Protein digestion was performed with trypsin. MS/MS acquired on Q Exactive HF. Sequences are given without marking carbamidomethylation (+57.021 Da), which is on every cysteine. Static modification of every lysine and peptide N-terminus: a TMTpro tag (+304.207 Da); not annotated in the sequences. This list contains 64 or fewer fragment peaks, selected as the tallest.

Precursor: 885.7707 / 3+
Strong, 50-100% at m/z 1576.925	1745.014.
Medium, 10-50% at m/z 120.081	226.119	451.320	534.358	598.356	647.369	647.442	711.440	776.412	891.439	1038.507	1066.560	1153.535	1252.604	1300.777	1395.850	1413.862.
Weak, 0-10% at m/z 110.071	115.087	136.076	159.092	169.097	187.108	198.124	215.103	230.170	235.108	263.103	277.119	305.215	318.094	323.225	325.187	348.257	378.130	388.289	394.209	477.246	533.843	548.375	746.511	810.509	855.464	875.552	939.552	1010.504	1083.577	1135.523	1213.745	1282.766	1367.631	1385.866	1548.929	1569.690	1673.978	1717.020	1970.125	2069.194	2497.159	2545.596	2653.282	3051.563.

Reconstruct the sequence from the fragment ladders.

From precursor m/z 885.7707 and charge 3+, the neutral mass comes to 2654.290 Da.

The y series is read from the C-terminus and starts from water plus a proton (19.018):
y1 451.320: +432.302 = K(+304.21)
y2 598.356: +147.036 = M(+15.99)
y3 711.440: +113.084 = L/I
y4 810.509: +99.069 = V
y5 939.552: +129.043 = E
From the end of the y ladder to the whole peptide (MH+): 1715.75 = a gap of unknown composition

Reading from the N-terminal end, the b series starts at a proton (1.007):
b? 647.369: +646.362 = a gap of unknown composition
b? 776.412: +129.043 = E
b? 891.439: +115.027 = D
b? 1038.507: +147.068 = F
b? 1153.535: +115.028 = D
b? 1252.604: +99.069 = V
b? 1367.631: +115.027 = D
b? 1569.690: +202.059 = tentatively A + M, or D + S, order unknown

Between the cleavages of b 1569.690 and y 939.552, by the precursor mass: 147.06 = F

These singly charged ions give only part of the sequence: (646.362 Da)EDFDVD(202.059 Da)FEVLM[Oxidation]K. L stands for leucine or isoleucine, which have the same mass.

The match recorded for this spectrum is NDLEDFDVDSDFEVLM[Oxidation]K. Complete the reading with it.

- [TMTpro]-NDL: calculated 646.361, observed 646.362
- SD: calculated 202.059, observed 202.059
The whole peptide comes to 2654.292 Da, against 2654.290 measured.

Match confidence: 99%
Fragment matches:
* 451.320 = y1
* 598.356 = y2
* 711.440 = y3
* 810.509 = y4
* 939.552 = y5
* 647.369 = b3
* 776.412 = b4
* 891.439 = b5
* 1038.507 = b6
* 1153.535 = b7
* 1252.604 = b8
* 1367.631 = b9
* 1569.690 = b11
* 534.358 = y2-64
* 647.442 = y3-64
* 746.511 = y4-64
* 875.552 = y5-64
* 1135.523 = b7-18
* 318.094 = int DSD
* 378.130 = int DFD
* 120.081 = Imm-F
* 305.215 = cleaved tag